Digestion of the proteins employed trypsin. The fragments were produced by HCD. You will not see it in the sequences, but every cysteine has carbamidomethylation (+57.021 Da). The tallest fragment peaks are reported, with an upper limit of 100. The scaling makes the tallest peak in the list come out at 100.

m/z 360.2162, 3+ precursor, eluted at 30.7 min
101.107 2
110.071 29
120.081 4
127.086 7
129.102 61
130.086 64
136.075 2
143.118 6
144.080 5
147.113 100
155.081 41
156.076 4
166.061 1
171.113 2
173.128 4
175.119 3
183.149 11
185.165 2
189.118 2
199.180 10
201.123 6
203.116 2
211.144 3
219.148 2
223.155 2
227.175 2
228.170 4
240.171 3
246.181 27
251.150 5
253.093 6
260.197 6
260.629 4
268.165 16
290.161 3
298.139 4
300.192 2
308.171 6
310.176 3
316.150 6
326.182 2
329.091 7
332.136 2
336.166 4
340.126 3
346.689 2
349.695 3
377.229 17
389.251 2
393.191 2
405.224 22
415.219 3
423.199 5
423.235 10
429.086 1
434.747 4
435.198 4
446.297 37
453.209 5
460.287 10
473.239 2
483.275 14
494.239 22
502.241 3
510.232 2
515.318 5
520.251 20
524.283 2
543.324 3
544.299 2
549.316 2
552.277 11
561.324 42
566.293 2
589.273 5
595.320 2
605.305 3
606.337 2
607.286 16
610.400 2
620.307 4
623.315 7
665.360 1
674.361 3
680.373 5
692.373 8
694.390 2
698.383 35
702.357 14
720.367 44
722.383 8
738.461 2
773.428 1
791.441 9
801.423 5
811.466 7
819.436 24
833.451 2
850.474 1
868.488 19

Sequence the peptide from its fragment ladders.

The precursor has m/z 360.2162 and charge 3+, which gives a neutral mass of 1077.627 Da.

Reading from the C-terminal end, the y series starts at water plus a proton (19.018):
y1 147.113: +128.095 = K
y2 246.181: +99.068 = V
y4 446.297: +200.116 = possibly L/I + S, or T + V
y5 561.324: +115.027 = perhaps D
y6 698.383: +137.059 = H
y7 811.466: +113.083 = L/I
y8 868.488: +57.022 = G
Whole peptide (MH+) minus the last y ion: 210.15 = possibly L/I + P

We read the b series from the N-terminus, starting from a proton (1.007):
b2 211.144: +210.137 = possibly L/I + P
b3 268.165: +57.021 = G
b? 720.367: +452.202 = an unassigned stretch
b? 833.451: +113.084 = L/I
MH+ - H2O - last b ion: 227.17 = possibly K + V

Given the precursor mass, the b ion at 720.367 and the y ion at 446.297 break bonds that are 87.02 apart: S

Combined: [210.137 Da]GLH[115.027 Da]SLVK. These steps give only the mass of each gap. Leu and Ile weigh the same, so both are written L.

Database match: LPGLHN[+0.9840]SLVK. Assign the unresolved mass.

210.137 Da is LP, whose residues add up to 210.137.
115.027 Da is N[+0.9840], whose residues add up to 115.027.
Total: 1077.618 Da calculated, 1077.627 Da from the precursor.

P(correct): 0.99
Peak identities: 147.113 = y1; 130.086 = y1-NH3; 129.102 = y1-H2O; 720.367 = b7; 561.324 = y5; 155.081 = internal PG; 446.297 = y4; 698.383 = y6; 110.071 = immonium H; 246.181 = y2; 405.224 = internal PGLH; 520.251 = internal PGLHN[+0.9840]; 868.488 = y8; 268.165 = b3; 607.286 = internal PGLHN[+0.9840]S; 702.357 = b7-H2O; 483.275 = y9^2; 183.149 = a2; 692.373 = a7; 127.086 = internal PG-CO; 811.466 = y7; 143.118 = internal GL-CO; 201.123 = internal SL; 316.150 = internal N[+0.9840]SL; 253.093 = internal HN[+0.9840]; 308.171 = internal GLH; 453.209 = internal LHN[+0.9840]S; 680.373 = y6-H2O; 423.199 = internal GLHN[+0.9840]; 251.150 = internal LH; 434.747 = y8^2; 298.139 = internal N[+0.9840]SL-H2O; 173.128 = internal SL-CO; 228.170 = y2-H2O; 349.695 = y6^2; 211.144 = b2; 240.171 = a3; 340.126 = internal HN[+0.9840]S; 415.219 = internal N[+0.9840]SLV; 223.155 = internal LH-CO; 300.192 = internal SLV; 171.113 = internal GL; 833.451 = b8; 101.107 = immonium K; 544.299 = y5-NH3; 850.474 = y8-H2O